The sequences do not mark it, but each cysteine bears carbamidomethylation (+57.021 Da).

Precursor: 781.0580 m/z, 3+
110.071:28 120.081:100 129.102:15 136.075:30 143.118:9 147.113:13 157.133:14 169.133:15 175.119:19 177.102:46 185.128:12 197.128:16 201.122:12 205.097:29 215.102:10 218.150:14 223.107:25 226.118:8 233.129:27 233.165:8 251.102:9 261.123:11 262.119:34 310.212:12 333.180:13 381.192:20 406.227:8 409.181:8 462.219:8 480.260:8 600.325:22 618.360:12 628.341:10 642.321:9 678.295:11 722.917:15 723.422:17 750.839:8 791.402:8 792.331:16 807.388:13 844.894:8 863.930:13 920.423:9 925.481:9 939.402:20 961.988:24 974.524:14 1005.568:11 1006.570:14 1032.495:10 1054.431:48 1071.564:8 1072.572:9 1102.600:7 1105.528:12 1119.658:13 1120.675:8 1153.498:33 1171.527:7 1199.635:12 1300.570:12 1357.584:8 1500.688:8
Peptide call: ASPYPVILSLENHCSLEQQR
Probability: 0.90
Modified residues: only the fixed ones
Share of listed intensity explained: 17%
Backbone bonds with an ion: 8 of 19
Protein: 1-phosphatidylinositol 4,5-bisphosphate phosphodiesterase delta-1 (Plcd1, Q8R3B1)
Residues: 380-399
Species: Mus musculus
Residues the ladder does not order: A1-Y4, P5-V6, S9-L10, N12-H13, C14-Q19
Marked peaks:
136.075,Y immonium
110.071,H immonium
961.988,y16++
175.119,y1
807.388,y13++
863.930,y14++
1300.570,y10
310.212,PVI internal
920.423,y7
750.839,y12++
1500.688,y12
1171.527,y9
Probable second peptide in the scan: GFGFVDFNSEEDAK (2+, m/z 781.34): y1 147.113, b2 205.097, y2 218.150, b3 262.119, y4 462.219, y6 678.295, y7 792.331, y8 939.402, y9 1054.431, y10 1153.498, y12 1357.584

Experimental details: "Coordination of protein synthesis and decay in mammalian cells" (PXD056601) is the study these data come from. Organism of origin: Mus musculus. The enzyme used for digestion was trypsin. Instrument: Orbitrap Exploris 480; fragmentation: HCD.